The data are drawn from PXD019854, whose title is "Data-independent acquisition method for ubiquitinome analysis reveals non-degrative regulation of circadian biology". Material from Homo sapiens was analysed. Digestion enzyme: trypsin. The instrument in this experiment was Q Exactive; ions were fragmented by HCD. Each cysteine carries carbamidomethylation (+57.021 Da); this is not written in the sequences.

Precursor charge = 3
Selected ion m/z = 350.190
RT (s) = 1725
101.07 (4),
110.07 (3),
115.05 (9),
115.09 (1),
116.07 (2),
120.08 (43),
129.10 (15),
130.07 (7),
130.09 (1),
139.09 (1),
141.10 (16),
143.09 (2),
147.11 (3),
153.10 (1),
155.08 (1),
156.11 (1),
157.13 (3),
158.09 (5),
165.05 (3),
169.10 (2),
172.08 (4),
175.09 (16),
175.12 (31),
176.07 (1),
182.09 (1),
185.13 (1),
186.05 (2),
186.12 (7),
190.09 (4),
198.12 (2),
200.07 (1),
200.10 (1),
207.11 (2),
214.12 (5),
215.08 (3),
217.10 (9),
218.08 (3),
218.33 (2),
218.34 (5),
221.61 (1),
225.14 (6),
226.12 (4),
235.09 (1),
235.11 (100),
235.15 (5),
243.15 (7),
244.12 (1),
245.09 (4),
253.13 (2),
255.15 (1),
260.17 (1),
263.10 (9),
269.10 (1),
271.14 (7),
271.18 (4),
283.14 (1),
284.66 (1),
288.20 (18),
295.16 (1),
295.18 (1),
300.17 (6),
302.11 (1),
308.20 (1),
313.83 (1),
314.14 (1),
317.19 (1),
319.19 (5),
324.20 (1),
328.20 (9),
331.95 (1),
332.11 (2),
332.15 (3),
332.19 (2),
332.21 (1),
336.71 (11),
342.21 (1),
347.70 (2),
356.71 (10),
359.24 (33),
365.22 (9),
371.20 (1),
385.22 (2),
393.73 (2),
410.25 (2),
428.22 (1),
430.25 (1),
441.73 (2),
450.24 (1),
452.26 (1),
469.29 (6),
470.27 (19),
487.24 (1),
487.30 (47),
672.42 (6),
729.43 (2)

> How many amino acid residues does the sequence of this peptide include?
Its length is 8 residues.

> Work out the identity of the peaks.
{"y1": 175.12, "y2": 288.20, "y3": 359.24, "y4": 487.30, "y5": 729.43, "y5^2": 365.22, "y6^2": 393.73, "b2": 263.10, "y1-NH3": 158.09, "y2-NH3": 271.18, "y3-NH3": 342.21, "y4-H2O": 469.29, "y4-NH3": 470.27, "y5-NH3^2": 356.71, "y6-NH3^2": 385.22, "b2-H2O": 245.09, "b3-H2O": 302.11, "a2": 235.11, "int(AL-CO)": 157.13, "int(AL)": 185.13, "int(QA)": 200.10, "int(GK[GG])": 300.17, "int(K[GG]Q)": 371.20, "int(GK[GG]Q)": 428.22, "imm(Q)": 101.07, "imm(F)": 120.08}

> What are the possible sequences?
{"DFGK[GG]QALR": "firm, 99%"}

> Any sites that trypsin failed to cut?
The peptide contains none.

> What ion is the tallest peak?
m/z: 235.11 | Ion: a2 | Description: the first 2 residues (DF), charge 1+, minus CO

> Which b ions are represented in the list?
b2.